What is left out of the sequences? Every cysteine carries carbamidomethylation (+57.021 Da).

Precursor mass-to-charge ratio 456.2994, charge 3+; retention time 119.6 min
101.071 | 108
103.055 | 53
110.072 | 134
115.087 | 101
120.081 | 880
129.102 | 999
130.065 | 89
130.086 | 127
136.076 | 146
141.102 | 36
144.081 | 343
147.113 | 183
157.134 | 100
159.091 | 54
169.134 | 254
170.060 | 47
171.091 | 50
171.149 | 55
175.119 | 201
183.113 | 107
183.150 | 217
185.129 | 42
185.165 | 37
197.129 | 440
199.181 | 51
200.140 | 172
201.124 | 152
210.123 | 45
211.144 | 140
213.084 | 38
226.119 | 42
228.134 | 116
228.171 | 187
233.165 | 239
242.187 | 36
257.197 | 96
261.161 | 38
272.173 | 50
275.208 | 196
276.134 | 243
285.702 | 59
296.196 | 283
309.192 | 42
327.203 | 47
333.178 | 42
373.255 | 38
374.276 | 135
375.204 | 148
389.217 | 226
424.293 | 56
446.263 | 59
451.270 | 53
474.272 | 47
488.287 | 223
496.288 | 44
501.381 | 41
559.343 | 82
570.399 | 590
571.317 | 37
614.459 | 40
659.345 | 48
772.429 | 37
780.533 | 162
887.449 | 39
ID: IFQVVPIPVVKK (0.99)
Formula: C68H115N15O14
Explained intensity: 53%
Protein's organism: Homo sapiens
Fragment annotation: 101.071 immonium Q | 120.081 immonium F | 129.102 y_1-H2O+ | 130.086 y_1-NH3+ | 147.113 y_1+ | 233.165 a_2+ | 257.197 y_2-H2O+ | 261.161 b_2+ | 275.208 y_2+ | 285.702 y_5++ | 296.196 int VVP | 327.203 int QVV | 374.276 y_3+ | 375.204 int FQV | 389.217 b_3+ | 424.293 int PVVK | 474.272 int FQVV | 488.287 b_4+ | 570.399 y_5+ | 780.533 y_7+

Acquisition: Source species: Homo sapiens. Experimental condition: material: fibroblast cells; treatment: interleukin 1-beta; extract: nuclear protein fraction; method: data-dependent LC-MS/MS, Q Exactive, label-free. The protease used was trypsin. The data were collected using HCD fragmentation.